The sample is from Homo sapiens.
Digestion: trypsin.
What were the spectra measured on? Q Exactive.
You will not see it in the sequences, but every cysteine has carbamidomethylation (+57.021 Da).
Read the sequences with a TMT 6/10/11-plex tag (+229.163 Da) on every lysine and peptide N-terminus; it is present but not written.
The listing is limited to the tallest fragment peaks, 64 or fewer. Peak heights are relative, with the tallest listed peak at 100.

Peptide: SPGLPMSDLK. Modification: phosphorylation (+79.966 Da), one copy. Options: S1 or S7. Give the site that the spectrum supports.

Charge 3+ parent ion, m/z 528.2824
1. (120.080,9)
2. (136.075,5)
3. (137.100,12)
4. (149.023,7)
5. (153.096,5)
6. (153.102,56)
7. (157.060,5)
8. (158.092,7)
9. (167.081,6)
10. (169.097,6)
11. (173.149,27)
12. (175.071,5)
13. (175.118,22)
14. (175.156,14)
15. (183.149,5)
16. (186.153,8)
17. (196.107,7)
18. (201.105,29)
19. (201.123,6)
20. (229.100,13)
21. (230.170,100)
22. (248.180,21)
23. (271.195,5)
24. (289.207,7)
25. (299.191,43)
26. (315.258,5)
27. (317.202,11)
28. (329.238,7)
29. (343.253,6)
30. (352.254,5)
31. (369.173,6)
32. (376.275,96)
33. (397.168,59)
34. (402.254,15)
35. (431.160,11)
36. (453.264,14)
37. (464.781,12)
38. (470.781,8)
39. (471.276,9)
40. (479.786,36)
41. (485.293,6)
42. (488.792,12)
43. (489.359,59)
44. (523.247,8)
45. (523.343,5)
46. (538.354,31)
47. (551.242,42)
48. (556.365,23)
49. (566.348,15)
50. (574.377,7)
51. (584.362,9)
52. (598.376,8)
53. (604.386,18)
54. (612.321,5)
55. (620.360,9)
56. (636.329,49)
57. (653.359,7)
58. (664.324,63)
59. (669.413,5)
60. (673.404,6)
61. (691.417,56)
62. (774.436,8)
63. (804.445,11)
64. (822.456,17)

S1 carries the modification: S(+79.97)PGLPMSDLK. Ion evidence (b1 at 397.168, b4 at 664.324 and y4 at 691.417) fits S1, not S7.

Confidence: 99%
Ions assigned: 230.170 -> intact tag; 369.173 -> a1; 376.275 -> y1; 397.168 -> b1; 431.160 -> internal PMSD; 453.264 -> b3-H3PO4; 489.359 -> y2; 523.247 -> a3; 551.242 -> b3; 566.348 -> b4-H3PO4; 604.386 -> y3; 636.329 -> a4; 664.324 -> b4; 673.404 -> y4-H2O; 691.417 -> y4; 804.445 -> y5-H2O; 822.456 -> y5